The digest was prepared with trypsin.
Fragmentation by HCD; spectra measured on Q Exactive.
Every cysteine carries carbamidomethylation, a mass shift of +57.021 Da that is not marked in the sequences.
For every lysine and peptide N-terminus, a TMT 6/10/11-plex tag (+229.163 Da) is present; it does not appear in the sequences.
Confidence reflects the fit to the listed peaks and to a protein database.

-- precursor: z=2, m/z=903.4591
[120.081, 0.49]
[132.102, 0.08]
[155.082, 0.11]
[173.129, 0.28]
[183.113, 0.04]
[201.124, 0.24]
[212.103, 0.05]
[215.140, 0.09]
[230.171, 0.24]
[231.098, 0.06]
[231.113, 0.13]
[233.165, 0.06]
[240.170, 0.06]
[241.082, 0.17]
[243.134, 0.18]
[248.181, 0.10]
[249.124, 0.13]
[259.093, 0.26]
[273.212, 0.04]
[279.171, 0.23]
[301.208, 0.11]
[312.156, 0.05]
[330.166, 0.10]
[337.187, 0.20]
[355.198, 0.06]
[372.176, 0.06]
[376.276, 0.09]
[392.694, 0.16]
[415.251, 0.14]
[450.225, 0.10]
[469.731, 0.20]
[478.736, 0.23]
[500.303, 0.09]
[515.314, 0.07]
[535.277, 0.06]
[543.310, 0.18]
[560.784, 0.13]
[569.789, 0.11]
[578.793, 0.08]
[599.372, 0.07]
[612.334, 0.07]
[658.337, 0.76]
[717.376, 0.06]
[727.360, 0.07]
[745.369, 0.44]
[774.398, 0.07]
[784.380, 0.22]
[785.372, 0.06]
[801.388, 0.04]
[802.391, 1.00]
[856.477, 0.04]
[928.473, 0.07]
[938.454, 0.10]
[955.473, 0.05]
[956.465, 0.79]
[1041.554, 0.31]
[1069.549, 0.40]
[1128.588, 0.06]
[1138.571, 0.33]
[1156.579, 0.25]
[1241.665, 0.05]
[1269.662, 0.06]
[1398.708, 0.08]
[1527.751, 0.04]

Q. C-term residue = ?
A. Leucine or isoleucine, i.e. L/I.

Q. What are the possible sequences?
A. ANQDSGPGLSLEEFI (0.99)

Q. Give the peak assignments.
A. 132.10 is y(1), 279.17 is y(2), 301.21 is b(1), 415.25 is b(2), 543.31 is b(3), 658.34 is b(4), 745.37 is b(5), 802.39 is b(6), 956.47 is b(8), 1069.55 is b(9), 1156.58 is b(10), 1269.66 is b(11), 1398.71 is b(12), 1527.75 is b(13), 727.36 is b(5)-H2O, 784.38 is b(6)-H2O, 938.45 is b(8)-H2O, 1138.57 is b(10)-H2O, 273.21 is a(1), 515.31 is a(3), 717.38 is a(5), 774.40 is a(6), 928.47 is a(8), 1041.55 is a(9), 1128.59 is a(10), 1241.67 is a(11), 155.08 is internal-GP, 173.13 is internal-LS-CO, 183.11 is internal-LS-H2O, 201.12 is internal-LS, 212.10 is internal-GPG, 215.14 is internal-LE-CO, 231.10 is internal-EE-CO, 241.08 is internal-EE-H2O, 243.13 is internal-LE, 259.09 is internal-EE, 312.16 is internal-SLE-H2O, 330.17 is internal-SLE, 355.20 is internal-PGLS, 372.18 is internal-LEE, 120.08 is imm. F, 230.17 is cleaved tag

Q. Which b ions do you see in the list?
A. b1, b2, b3, b4, b5, b6, b8, b9, b10, b11, b12 and b13.